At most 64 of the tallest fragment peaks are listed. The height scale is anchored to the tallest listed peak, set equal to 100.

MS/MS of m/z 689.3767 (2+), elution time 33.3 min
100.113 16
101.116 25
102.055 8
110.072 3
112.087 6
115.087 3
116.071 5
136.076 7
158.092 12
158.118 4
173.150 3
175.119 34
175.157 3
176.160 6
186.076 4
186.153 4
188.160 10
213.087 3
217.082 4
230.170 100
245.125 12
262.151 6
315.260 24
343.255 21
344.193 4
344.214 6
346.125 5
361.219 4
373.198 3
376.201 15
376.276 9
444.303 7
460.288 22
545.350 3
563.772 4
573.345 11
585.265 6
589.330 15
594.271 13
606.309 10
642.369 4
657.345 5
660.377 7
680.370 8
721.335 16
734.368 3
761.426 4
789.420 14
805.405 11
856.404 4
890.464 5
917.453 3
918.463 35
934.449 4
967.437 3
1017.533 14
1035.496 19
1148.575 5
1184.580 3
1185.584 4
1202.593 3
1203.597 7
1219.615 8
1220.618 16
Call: [TMT6plex]-ITESEEVVSR
Conf.: confident
Mods: a TMT 6/10/11-plex tag on the N-terminus | Formula: C55[13C]4H101N14[15N]O22 | Mass error: +2.8 ppm
Peak identities:
y1 175.119
y2 262.151
y3 361.219
y4 460.288
y5 589.330
y7 805.405
y8 934.449
y9 1035.496
b1 343.255
b2 444.303
b3 573.345
b4 660.377
b5 789.420
b6 918.463
b7 1017.533
y1-NH3 158.092
y2-NH3 245.125
y3-NH3 344.193
b4-H2O 642.369
a1 315.260
a3 545.350
a5 761.426
a6 890.464
precursor-H2O^2 680.370
internal ES 217.082
internal ESE 346.125
immonium E 102.055
immonium R-NH3 112.087
cleaved tag 230.170

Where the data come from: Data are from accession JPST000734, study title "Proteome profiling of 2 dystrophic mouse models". The sample comes from Mus musculus. Sample conditions: strain: C57BL/6 background; material: tibialis anterior muscle; health: mixed: healthy and Duchenne muscular dystrophy models; time: 16 weeks of age; multiplexed genotypes: wild type, mdx, mdx52 (3 mice each); fraction: IEF fraction 29. The enzyme used for digestion was trypsin. Mass spectrometer Q Exactive, fragmentation HCD.